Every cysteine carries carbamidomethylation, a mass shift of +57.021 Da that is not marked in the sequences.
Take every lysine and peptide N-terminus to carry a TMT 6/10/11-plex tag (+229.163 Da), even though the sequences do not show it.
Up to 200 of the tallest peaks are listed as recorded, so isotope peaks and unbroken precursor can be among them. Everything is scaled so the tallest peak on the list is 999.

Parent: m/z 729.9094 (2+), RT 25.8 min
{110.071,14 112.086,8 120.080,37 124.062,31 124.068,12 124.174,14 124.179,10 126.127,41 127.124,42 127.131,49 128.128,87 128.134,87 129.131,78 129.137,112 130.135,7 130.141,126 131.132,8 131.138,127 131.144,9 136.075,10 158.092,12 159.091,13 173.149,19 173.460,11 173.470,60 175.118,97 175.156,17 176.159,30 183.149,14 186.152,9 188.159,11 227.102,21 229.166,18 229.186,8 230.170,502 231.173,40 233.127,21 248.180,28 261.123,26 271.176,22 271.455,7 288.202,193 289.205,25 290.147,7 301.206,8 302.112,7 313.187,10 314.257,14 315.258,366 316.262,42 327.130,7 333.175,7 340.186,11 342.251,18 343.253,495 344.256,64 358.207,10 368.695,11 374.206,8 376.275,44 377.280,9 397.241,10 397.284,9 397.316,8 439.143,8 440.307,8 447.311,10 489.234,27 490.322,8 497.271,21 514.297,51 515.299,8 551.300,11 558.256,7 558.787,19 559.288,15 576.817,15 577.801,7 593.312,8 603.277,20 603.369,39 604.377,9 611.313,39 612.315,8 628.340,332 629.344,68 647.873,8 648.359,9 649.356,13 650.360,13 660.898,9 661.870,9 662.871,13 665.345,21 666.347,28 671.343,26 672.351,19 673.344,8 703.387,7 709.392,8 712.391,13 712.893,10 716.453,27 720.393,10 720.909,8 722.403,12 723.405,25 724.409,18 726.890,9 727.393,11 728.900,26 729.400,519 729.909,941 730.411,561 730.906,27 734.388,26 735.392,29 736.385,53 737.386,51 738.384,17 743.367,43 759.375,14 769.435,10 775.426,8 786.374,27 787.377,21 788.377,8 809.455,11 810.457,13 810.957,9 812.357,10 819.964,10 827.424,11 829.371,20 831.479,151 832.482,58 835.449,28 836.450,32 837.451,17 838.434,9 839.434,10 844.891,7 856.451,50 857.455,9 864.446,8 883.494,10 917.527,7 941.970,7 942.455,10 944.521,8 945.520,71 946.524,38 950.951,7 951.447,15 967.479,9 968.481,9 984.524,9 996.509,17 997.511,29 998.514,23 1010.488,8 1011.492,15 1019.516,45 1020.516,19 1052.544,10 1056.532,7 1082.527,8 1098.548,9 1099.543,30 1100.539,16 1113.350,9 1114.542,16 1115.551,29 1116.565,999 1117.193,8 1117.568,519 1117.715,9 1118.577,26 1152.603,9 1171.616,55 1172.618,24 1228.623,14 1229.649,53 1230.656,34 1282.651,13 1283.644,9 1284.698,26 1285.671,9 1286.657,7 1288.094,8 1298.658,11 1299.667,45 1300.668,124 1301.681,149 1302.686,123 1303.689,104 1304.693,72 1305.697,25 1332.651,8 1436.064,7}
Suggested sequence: IPYIDNPELR
Match probability: 99%
Mods: only the fixed ones
Theoretical neutral mass: 1457.8081 Da
Mass error: -2.7 ppm
Backbone bonds with an ion: 8 of 9
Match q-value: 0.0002
Precursor neutral mass: 1457.804 Da
Fragment matches: y1 +R = 175.12 | y2 +L = 288.20 | y4 +PE = 514.30 | y5 +N = 628.34 | y6 +D = 743.37 | y7 +I = 856.45 | y8 +Y = 1019.52 | y9 +P = 1116.57 | y9^2 = 558.79 | b1 +I = 343.25 | b2 +P = 440.31 | b3 +Y = 603.37 | b4 +I = 716.45 | b5 +D = 831.48 | b6 +N = 945.52 | b8 +PE = 1171.62 | b9 +L = 1284.70 | y1-NH3 = 158.09 | y2-NH3 = 271.18 | y4-NH3 = 497.27 | y5-NH3 = 611.31 | y7-H2O = 838.43 | y9-H2O = 1098.55 | y9-NH3 = 1099.54 | a1 = 315.26 | a6 = 917.53 | parent-H2O^2 = 720.91 | parent^2 = 729.91 | int. PE = 227.10 | int. PY-CO = 233.13 | int. PY = 261.12 | int. DNP = 327.13 | int. PEL = 340.19 | int. PYI = 374.21 | int. PYID = 489.23 | int. PYIDN = 603.28 | immonium R-NH3 = 112.09 | immonium Y = 136.08 | tag ion = 230.17 | reporter = 126.13 | reporter = 127.12 | reporter = 127.13 | reporter = 128.13 | reporter = 128.13 | reporter = 129.13 | reporter = 129.14 | reporter = 130.14 | reporter = 130.14 | reporter = 131.13 | reporter = 131.14 | reporter = 131.14 | tag ion iso1 = 231.17 | y2 iso1 = 289.21 | a1 iso1 = 316.26 | b1 iso1 = 344.26 | y4 iso1 = 515.30 | y9^2 iso1 = 559.29 | b3 iso1 = 604.38 | y5-NH3 iso1 = 612.32 | y5 iso1 = 629.34 | parent^2 iso1 = 730.41 | parent^2 iso2 = 730.91 | b5 iso1 = 832.48 | y7 iso1 = 857.46 | b6 iso1 = 946.52 | y8 iso1 = 1020.52 | y9-NH3 iso1 = 1100.54 | y9 iso1 = 1117.57 | y9 iso2 = 1118.58 | b8 iso1 = 1172.62

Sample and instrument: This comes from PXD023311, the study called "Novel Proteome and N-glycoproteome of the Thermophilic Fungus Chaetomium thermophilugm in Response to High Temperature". The sample derives from Thermochaetoides thermophila. The study asks how the thermophilic fungus Chaetomium thermophilum adapts to high temperature. Mycelia grown for 3 days at the minimum, optimum and maximum growth temperatures (30, 50 and 55 °C) were compared by TMT-labelled quantitative proteomics and HILIC-enriched N-glycoproteomics. Sample conditions: strain: CGMCC 3.17990; material: mycelium; medium: CCM medium; time: 3 days growth; temperature: 30, 50 and 55 °C mixed in one TMT set; fraction: 3. The sample was digested using trypsin. Instrument: Q Exactive Plus; fragmentation: HCD.